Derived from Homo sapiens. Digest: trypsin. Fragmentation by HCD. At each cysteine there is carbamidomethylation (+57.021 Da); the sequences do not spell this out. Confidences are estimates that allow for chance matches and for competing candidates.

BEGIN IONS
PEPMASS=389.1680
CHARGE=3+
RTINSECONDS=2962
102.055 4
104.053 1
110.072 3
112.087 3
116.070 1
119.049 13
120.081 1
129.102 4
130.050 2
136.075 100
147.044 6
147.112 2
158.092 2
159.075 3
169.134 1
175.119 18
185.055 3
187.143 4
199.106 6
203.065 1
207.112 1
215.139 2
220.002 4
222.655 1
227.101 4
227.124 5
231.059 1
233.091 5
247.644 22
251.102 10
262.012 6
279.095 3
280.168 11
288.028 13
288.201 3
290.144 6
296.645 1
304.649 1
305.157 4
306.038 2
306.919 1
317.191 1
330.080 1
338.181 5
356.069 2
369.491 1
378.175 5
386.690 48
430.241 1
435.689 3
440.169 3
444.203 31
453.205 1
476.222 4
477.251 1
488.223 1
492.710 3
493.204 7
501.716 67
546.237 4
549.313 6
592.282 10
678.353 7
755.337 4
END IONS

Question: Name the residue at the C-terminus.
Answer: It is arginine (R).

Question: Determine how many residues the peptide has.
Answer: The peptide has 8 residues.

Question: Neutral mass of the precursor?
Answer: Computed: 1164.482 Da. Method: (m/z − 1.00728) × 3.

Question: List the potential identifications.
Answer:
#1 YDDYDRYR | 0.99

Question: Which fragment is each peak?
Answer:
175.119	y1
338.181	y2
247.644	y3^2
305.157	y4^2
386.690	y5^2
444.203	y6^2
501.716	y7^2
279.095	b2
158.092	y1-NH3
477.251	y3-NH3
592.282	y4-NH3
296.645	y4-NH3^2
378.175	y5-NH3^2
435.689	y6-NH3^2
492.710	y7-H2O^2
493.204	y7-NH3^2
251.102	a2
203.065	internal-DD-CO
231.059	internal-DD
112.087	imm. R-NH3
136.075	imm. Y

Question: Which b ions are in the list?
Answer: b2.

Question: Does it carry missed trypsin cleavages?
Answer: 1; cleavage was missed after R6.

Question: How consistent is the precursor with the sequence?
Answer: Against the calculated m/z of 389.1685, the error is -1.2 ppm.